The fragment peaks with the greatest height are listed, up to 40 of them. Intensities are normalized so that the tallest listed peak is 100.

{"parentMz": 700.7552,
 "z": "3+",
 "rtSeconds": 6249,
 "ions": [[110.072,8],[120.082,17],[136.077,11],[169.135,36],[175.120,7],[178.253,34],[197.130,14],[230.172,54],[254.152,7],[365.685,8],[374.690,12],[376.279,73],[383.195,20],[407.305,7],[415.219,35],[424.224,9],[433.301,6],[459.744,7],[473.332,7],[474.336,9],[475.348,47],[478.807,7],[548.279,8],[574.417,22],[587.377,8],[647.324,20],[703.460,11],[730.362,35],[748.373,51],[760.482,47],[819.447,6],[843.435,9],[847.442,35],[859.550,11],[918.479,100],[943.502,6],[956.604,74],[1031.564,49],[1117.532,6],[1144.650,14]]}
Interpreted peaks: 169.135 is int. PV-CO | 197.130 is int. PV | 230.172 is intact tag | 254.152 is int. PVG | 376.279 is y1 | 383.195 is int. PVGQ[+0.9840] | 475.348 is y2 | 478.807 is y7++ | 574.417 is y3 | 647.324 is b4 | 703.460 is y4 | 730.362 is b5-H2O | 748.373 is b5 | 760.482 is y5 | 819.447 is a6 | 847.442 is b6 | 859.550 is y6 | 918.479 is b7 | 956.604 is y7 | 1031.564 is b8 | 1144.650 is b9
Candidates, best first:
1. [+229.1629]-SNSETVALLPVGQ[+0.9840]VVK[+229.1629]	99%
Theoretical neutral mass: 2099.2244 Da
Precursor error: +9.2 ppm
Protein: Abortive phage infection protein C-terminal domain-containing protein (Dhaf_2826, B8FXD1)
Residues: 581-596

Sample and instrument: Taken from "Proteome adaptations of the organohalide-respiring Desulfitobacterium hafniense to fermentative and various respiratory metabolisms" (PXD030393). Source organism: Desulfitobacterium hafniense DCB-2. Experimental condition: strain: DCB-2; material: cells; extract: OFF-Gel peptide fraction; fraction: 02. Protease used: trypsin. Acquisition details: instrument Orbitrap Fusion Lumos, fragmentation HCD.